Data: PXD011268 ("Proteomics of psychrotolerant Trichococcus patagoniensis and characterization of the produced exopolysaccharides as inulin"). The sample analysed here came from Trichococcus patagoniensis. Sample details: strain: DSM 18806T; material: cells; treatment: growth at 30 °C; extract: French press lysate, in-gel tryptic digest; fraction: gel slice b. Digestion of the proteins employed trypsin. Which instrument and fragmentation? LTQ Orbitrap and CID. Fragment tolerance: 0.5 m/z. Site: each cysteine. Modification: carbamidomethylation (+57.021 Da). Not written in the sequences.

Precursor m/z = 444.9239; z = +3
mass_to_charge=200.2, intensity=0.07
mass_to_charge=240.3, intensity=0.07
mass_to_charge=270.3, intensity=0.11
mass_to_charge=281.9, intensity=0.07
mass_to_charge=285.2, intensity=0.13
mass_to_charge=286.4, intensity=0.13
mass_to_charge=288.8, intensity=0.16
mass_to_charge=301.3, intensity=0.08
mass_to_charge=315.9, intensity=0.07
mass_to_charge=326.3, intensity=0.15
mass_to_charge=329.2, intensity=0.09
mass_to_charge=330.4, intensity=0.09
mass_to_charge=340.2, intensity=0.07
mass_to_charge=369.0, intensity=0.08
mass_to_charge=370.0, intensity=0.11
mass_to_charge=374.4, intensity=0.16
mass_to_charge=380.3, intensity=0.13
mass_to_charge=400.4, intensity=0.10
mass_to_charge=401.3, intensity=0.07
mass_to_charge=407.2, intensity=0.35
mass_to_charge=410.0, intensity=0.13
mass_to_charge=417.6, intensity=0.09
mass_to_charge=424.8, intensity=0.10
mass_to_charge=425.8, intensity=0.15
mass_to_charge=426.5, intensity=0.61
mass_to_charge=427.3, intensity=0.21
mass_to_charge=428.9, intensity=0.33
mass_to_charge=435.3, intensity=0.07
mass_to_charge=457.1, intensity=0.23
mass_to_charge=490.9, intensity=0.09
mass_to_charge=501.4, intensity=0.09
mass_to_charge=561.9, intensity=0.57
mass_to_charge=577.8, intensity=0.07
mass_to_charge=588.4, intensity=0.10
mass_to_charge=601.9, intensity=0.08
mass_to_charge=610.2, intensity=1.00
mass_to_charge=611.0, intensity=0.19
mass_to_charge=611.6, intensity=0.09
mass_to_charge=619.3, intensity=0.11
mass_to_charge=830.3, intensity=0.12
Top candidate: IPYEVLDKISR (confidence 0.95)
Modifications: none
Molecular formula: C61H101N15O18
Mass error: +3.7 ppm
Protein match: GMP synthase [glutamine-hydrolyzing] (guaA, A0A2T5IMV0)
Position in protein: 480-490
Taxon: Trichococcus patagoniensis
Precursor neutral mass: 1331.750 Da
Order not shown by the fragments: Y3-R11
Identified fragments: y9(2+) (561.9), y10(2+) (610.2), b7 or y7 (830.3)